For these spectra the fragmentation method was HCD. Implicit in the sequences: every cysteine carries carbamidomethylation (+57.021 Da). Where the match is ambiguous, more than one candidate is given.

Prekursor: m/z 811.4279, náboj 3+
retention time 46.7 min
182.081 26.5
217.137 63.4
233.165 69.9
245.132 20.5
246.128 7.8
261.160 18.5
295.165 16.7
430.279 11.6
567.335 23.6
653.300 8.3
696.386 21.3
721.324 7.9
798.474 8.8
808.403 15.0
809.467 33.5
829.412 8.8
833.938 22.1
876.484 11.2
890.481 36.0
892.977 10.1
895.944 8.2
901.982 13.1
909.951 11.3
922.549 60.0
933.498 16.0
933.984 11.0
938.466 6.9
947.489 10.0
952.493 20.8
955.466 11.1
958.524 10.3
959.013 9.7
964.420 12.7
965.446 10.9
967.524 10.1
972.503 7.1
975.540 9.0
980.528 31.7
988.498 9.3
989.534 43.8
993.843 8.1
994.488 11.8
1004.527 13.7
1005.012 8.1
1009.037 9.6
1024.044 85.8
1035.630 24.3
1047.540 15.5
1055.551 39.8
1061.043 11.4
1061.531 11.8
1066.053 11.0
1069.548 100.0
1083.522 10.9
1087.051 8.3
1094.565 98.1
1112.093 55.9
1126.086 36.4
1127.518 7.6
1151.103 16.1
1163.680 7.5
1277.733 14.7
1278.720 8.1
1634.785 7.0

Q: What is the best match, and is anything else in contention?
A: MLGNLLRPPYERPELPTCLY (99%)

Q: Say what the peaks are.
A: 182.081 = y1; 217.137 = a2; 245.132 = b2; 295.165 = y2; 653.300 = y5; 798.474 = b7; 833.938 = b14++; 890.481 = b15++; 895.944 = y14++; 952.493 = y15++; 975.540 = b9-NH3; 980.528 = b17-H2O++; 989.534 = b17++; 1009.037 = y16++; 1061.043 = b18-NH3++; 1066.053 = y17++; 1069.548 = b18++; 1094.565 = y18++; 1126.086 = b19++; 1151.103 = y19++; 1634.785 = y13

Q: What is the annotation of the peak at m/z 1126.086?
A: It is b19++ at m/z 1126.086: the first 19 residues (MLGNLLRPPYERPELPTCL), charge 2+.

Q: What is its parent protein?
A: Bifunctional coenzyme A synthase (COASY, Q13057), residues 340 to 359.

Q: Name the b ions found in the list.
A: b2, b7, b14, b15, b17, b18 and b19.